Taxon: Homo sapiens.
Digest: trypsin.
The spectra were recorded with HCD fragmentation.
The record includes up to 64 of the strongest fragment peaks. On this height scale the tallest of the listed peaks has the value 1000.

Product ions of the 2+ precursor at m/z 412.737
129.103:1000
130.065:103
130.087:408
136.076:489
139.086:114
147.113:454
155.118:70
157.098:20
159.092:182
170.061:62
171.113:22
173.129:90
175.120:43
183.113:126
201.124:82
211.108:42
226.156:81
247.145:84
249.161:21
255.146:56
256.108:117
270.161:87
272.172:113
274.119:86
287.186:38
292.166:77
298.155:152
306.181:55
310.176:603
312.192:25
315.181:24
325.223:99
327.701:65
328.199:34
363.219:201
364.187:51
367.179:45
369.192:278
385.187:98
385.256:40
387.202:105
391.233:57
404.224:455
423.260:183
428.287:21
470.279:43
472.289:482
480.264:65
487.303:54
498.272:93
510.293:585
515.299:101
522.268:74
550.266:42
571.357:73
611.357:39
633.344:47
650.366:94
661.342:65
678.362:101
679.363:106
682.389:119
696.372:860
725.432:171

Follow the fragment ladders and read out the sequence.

The 2+ precursor ion, m/z 412.737, has neutral mass 823.459 Da.

We read the y series from the C-terminus, starting from water plus a proton (19.018):
y1 147.113: +128.095 = K
y2 310.176: +163.063 = Y
y3 423.260: +113.084 = L/I
y4 510.293: +87.033 = S
y5 696.372: +186.079 = W
Beyond the last y ion, up to the whole peptide (MH+): 128.09 = K

Starting from a proton (1.007), the b series reads from the N-terminus:
b2 315.181: +314.174 = a mass that would fit K + W
b4 515.299: +200.118 = a mass that would fit L/I + S, or T + V
b5 678.362: +163.063 = Y
Remaining mass between the last b ion and MH+ - H2O: 128.09 = K

The match is the peptide KWSLYK. Its calculated mass is 823.459 Da. These steps cannot tell L from I.

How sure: almost certain, 99%
Peaks accounted for: y1 147.113; y2 310.176; y3 423.260; y4 510.293; y5 696.372; b2 315.181; b4 515.299; b5 678.362; y1-H2O 129.103; y1-NH3 130.087; y2-H2O 292.166; b2-NH3 298.155; b3-NH3 385.187; b4-NH3 498.272; a2 287.186; a4 487.303; a5 650.366; prec-NH3++ 404.224; internal SL-CO 173.129; internal SL-H2O 183.113; internal SL 201.124; internal WS-H2O 256.108; internal WS 274.119; internal SLY 364.187; internal WSL-H2O 369.192; internal WSL 387.202; internal WSLY 550.266; immonium Y 136.076; immonium W 159.092